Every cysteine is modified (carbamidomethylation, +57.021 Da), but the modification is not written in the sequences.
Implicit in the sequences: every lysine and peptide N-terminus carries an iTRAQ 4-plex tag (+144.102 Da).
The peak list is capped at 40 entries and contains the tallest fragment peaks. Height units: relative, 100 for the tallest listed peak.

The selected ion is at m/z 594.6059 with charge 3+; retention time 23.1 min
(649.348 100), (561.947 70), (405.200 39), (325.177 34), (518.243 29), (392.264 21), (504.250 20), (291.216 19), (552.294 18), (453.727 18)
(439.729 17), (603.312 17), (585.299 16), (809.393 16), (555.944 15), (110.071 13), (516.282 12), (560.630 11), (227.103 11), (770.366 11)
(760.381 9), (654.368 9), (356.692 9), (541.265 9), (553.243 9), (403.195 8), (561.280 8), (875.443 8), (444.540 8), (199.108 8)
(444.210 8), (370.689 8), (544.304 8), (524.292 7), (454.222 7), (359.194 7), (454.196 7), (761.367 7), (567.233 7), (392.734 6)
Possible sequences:
- EELSHS[+79.9663]PEPCTK	0.99
PTMs: phosphorylation on S6 | Elemental formula: C66[13C]6H117N18[15N]2O28PS | Theoretical neutral mass: 1780.7947 Da | Backbone bonds with an ion: 9 of 11 | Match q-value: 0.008 | Species: Homo sapiens | Observed mass: 1780.796 Da | Order taken from the database: E1-E2, P7-E8
What each peak is:
110.071: Imm-H
199.108: internal PE-CO
227.103: internal PE
291.216: y1
325.177: y4++
370.689: b5++
392.264: y2
403.195: b2
405.200: b6-H3PO4++
453.727: b7-H3PO4++
454.222: b7-H3PO4++ M+1
516.282: b3
518.243: b8-H3PO4++
541.265: y8-H3PO4++
552.294: y3
561.947: p-H3PO4+++
567.233: b8++
585.299: b4-H2O
603.312: b4
649.348: y4
760.381: y5-H2O
761.367: y5-NH3
809.393: b6-H3PO4
875.443: y6

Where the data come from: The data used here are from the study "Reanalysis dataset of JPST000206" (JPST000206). Taxon: Homo sapiens. The sample: strain: HCT116; material: cells; extract: IMAC phosphopeptide enrichment; itraq mix: metastatic clone (116, 117) and non-metastatic parent clone (114, 115). Protease used: trypsin. Measured on LTQ Orbitrap Velos.